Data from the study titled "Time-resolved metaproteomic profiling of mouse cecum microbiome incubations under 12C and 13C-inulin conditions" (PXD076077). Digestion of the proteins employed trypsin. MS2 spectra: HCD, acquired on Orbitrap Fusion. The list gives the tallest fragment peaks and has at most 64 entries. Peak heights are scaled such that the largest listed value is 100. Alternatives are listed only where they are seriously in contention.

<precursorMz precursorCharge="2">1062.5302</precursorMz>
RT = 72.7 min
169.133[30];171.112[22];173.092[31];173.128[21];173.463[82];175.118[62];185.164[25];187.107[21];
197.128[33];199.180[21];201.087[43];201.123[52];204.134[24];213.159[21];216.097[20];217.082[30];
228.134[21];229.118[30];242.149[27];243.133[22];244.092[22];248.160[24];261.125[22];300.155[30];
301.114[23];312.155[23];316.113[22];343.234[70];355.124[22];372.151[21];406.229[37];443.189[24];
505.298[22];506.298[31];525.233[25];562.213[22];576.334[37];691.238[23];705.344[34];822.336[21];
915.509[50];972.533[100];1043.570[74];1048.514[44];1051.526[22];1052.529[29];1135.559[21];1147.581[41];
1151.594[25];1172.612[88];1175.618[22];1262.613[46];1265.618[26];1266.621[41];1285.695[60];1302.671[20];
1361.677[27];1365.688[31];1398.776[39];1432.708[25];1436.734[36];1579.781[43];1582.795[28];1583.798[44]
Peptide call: EANYTM[Oxidation]LLEAGPEIAVASTK
Confidence in the match: firm
Modifications: oxidation on M6; Molecular formula: C92H150N22O33S; Monoisotopic mass: 2123.0456 Da; Mass error: +0.1 ppm; Matched intensity: 32%; Bond coverage: 11 of 19; Precursor neutral mass: 2123.046 Da; Order not shown by the fragments: E1-A2, N3-M6, P12-I14, A17-S18, T19-K20
Peak labels: y2 248.160 | y4 406.229 | y5 505.298 | y6 576.334 | y9 915.509 | y10 972.533 | y11 1043.570 | y12 1172.612 | y13 1285.695 | y14 1398.776 | b2 201.087 | b5-NH3 562.213 | b7-NH3 822.336 | a2 173.092 | internal AVA 242.149 | internal YTM[Oxidation]L 525.233